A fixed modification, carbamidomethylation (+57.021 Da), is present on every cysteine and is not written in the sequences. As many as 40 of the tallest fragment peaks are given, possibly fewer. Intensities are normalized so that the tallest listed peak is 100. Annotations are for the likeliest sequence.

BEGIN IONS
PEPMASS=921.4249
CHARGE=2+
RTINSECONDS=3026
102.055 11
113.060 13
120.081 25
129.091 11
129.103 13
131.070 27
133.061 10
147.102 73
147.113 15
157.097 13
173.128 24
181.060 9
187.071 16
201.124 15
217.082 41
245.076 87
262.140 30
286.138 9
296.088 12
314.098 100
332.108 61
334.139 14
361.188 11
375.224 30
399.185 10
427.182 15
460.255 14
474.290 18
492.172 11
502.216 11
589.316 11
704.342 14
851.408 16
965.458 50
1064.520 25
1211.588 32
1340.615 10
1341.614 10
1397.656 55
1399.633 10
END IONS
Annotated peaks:
| m/z | ion |
|---|---|
| 102.055 | Imm-E |
| 120.081 | Imm-F |
| 129.103 | y1-H2O |
| 147.113 | y1 |
| 173.128 | int. SL-CO |
| 187.071 | int. GE |
| 201.124 | int. SL |
| 217.082 | a2 |
| 245.076 | b2 |
| 262.140 | y2 |
| 314.098 | b3-H2O |
| 332.108 | b3 |
| 334.139 | int. GEF |
| 361.188 | int. FVN |
| 375.224 | y3 |
| 427.182 | b4-H2O |
| 474.290 | y4 |
| 492.172 | int. NFDD |
| 502.216 | b5 |
| 589.316 | y5 |
| 704.342 | y6 |
| 851.408 | y7 |
| 965.458 | y8 |
| 1064.520 | y9 |
| 1211.588 | y10 |
| 1340.615 | y11 |
| 1341.614 | y11 isotope |
| 1397.656 | y12 |
Peptide candidates:
1) DESLGEFVNFDDVIDK (confidence 99%)
Formula: C81H120N18O31
Precursor error: -0.8 ppm
Bond coverage: 14 of 15
Residues whose order the peaks leave open: D1-E2

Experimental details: Proteolytic enzyme: trypsin. Acquisition details: instrument Q Exactive HF, fragmentation HCD.